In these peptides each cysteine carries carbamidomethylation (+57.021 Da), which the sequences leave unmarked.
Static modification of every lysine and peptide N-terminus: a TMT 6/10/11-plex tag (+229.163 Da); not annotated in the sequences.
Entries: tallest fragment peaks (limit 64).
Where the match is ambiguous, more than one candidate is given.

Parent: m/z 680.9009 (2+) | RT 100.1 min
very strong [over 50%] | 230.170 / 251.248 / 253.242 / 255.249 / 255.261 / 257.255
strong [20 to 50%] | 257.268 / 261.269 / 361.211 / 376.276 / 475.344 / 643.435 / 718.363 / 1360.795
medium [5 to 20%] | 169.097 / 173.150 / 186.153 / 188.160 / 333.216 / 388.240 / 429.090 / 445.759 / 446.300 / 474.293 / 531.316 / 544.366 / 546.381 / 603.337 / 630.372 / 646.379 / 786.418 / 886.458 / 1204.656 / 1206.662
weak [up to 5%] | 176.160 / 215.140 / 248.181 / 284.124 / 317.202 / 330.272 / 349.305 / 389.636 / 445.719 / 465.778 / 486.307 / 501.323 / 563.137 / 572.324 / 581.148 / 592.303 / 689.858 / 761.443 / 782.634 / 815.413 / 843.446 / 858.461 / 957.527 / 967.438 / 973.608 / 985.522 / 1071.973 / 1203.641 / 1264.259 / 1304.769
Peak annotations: y1 (376.276), y2 (475.344), y3 (546.381), y4 (643.435), b1 (361.211), b2 (474.293), b3 (603.337), b4 (718.363), b5 (815.413), b6 (886.458), b7 (985.522), a1 (333.216), a2 (446.300), a6 (858.461), a7 (957.527), precursor (1360.795), DPA internal (284.124), whole tag (230.170)
Proposed peptides: {"MLEDPAVK": "99%"}
PTMs: only the fixed ones
Elemental formula: C55[13C]8H107N11[15N]2O17S
Calculated monoisotopic mass: 1359.7838 Da
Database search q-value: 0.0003
Protein's organism: Cyprinodon variegatus
Residues the ladder does not order: none

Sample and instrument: organism=Cyprinodon variegatus. Experimental condition: run type: fraction series; material: liver; sex: male; TMT mix: 5 ethinyl estradiol 100 ng/L pools and 5 solvent control (DMSO) pools; time: 7 days exposure. Digestion enzyme: trypsin. Instrument: LTQ Orbitrap Elite.